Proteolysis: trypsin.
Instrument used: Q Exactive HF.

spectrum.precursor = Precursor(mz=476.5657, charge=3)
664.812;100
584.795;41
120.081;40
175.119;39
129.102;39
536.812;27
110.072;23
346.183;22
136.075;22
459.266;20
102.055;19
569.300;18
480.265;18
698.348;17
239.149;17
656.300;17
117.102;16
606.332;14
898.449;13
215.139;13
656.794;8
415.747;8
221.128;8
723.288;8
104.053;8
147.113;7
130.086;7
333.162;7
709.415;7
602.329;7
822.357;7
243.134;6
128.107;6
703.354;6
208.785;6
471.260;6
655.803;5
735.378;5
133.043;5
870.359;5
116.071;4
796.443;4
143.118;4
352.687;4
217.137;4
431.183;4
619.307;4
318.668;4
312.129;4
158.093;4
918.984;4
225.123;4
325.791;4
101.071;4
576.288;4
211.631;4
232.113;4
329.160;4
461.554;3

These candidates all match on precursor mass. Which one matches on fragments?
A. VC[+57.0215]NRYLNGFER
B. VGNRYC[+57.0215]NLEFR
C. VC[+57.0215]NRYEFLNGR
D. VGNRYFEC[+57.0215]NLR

(C)
Matched b and y ions stand at 5 for A, 2 for B, 9 for C and 2 for D.

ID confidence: 0.99
Peaks accounted for:
102.055  imm. E
120.081  imm. F
133.043  imm. C(cam)
136.075  imm. Y
158.093  y1-NH3
175.119  y1
232.113  a2
329.160  y3-NH3
346.183  y3
431.183  internal-C[+57.0215]NR
459.266  y4
576.288  y9-NH3²⁺
584.795  y9²⁺
606.332  y5
655.803  y10-H2O²⁺
656.300  y10-NH3²⁺
664.812  y10²⁺
735.378  y6
822.357  b6
898.449  y7